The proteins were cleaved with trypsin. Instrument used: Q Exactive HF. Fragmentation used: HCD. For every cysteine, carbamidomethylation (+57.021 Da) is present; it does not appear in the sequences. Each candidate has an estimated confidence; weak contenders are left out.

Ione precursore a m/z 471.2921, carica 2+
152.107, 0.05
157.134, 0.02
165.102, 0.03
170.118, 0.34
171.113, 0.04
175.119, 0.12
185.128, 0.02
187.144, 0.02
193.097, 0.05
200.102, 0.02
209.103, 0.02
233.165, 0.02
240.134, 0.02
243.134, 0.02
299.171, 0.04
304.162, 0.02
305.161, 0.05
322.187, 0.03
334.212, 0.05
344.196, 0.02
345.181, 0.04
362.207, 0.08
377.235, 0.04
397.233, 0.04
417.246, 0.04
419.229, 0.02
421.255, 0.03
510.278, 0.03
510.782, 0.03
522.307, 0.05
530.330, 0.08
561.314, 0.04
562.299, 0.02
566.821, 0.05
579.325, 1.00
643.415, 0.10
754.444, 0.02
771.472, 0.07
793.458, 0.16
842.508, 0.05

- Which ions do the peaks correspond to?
  b(2): 171.113
y(1): 175.119
b(3): 299.171
y(2): 304.162
y(6)-H2O 2+: 377.235
y(3): 417.246
y(4): 530.330
y(5): 643.415
y(6)-NH3: 754.444
y(6): 771.472
y(7): 842.508

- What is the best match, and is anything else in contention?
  {"VAQLILER": "99%"}

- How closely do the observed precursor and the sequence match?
  Compared with the calculated m/z (471.2926), the error amounts to -1.0 ppm.

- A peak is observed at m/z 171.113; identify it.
  That's b(2) at m/z 171.113, in other words the first 2 residues (VA), charge 1+.

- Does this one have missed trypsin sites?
  No missed cleavages.

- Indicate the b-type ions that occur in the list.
  b2 and b3.